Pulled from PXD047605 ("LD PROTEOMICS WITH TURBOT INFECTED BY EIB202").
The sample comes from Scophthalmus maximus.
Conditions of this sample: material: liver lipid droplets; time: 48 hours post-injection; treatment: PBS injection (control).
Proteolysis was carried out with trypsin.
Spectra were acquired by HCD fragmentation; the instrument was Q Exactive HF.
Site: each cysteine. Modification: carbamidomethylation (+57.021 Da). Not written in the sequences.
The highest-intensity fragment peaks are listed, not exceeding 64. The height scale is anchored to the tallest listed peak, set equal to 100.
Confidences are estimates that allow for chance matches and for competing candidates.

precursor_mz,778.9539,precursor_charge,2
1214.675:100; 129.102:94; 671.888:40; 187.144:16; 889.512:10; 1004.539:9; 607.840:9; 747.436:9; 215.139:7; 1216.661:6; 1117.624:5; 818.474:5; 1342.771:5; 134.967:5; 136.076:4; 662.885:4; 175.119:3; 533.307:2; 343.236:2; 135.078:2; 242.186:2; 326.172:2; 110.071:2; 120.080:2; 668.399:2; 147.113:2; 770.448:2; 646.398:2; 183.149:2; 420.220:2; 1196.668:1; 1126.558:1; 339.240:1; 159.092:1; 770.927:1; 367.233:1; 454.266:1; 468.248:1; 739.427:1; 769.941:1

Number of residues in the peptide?
A total of 15 residues.

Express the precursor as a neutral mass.
In daltons, 1555.893, from (m/z − 1.00728) × 2.

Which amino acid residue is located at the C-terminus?
R, arginine.

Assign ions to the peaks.
175.119 [y1 +R] | 420.220 [y4 +SSA] | 533.307 [y5 +L] | 747.436 [y7 +TI] | 818.474 [y8 +A] | 889.512 [y9 +A] | 1004.539 [y10 +D] | 1117.624 [y11 +L] | 1214.675 [y12 +P] | 607.840 [y12^2+] | 1342.771 [y13 +K] | 671.888 [y13^2+] | 215.139 [b2 +TI] | 343.236 [b3 +K] | 668.399 [b6 +PLD] | 1196.668 [y12-H2O] | 662.885 [y13-H2O^2+] | 187.144 [a2] | 770.448 [precursor-NH3^2+] | 242.186 [int IK] | 326.172 [int PLD] | 339.240 [int IKP] | 454.266 [int KPLD] | 468.248 [int PLDAA]

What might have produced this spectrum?
TIKPLDAATILSSAR
Est. probability: 99%
Close rivals: none

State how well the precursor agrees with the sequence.
theoretical_mz=778.9540; error=-0.1 ppm.